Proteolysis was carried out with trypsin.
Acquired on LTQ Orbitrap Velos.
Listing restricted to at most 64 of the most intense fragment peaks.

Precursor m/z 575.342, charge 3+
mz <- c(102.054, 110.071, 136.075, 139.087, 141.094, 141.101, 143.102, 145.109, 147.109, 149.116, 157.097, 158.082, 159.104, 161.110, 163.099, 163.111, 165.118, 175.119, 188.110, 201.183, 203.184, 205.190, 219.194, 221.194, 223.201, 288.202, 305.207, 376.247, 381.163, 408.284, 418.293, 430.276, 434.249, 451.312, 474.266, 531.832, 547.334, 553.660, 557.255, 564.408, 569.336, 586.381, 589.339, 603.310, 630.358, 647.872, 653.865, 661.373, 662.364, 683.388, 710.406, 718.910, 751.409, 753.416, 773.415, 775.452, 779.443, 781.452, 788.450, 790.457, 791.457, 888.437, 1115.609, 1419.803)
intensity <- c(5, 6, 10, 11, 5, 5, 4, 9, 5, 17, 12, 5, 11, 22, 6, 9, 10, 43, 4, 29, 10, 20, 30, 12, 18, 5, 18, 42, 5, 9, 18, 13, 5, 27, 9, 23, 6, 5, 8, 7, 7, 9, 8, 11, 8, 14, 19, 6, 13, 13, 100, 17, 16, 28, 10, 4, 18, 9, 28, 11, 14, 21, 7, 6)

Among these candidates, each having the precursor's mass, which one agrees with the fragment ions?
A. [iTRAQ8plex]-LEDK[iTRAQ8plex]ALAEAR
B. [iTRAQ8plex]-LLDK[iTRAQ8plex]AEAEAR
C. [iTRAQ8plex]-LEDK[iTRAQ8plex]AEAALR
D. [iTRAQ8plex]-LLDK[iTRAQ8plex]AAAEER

Candidate C, [iTRAQ8plex]-LEDK[iTRAQ8plex]AEAALR. b and y ions with a match: 9 for A, 4 for B, 14 for C and 4 for D.

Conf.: 0.99
Matched peaks: 102.054 -> immonium E, 175.119 -> y1, 288.202 -> y2, 418.293 -> b1, 430.276 -> y4, 531.832 -> y7 2+, 547.334 -> b2, 569.336 -> precursor-H2O 3+, 589.339 -> y8 2+, 630.358 -> y6, 647.872 -> b6 2+, 653.865 -> y9 2+, 662.364 -> b3, 683.388 -> b7 2+, 710.406 -> b8-NH3 2+, 718.910 -> b8 2+, 775.452 -> b9 2+, 1419.803 -> b8-NH3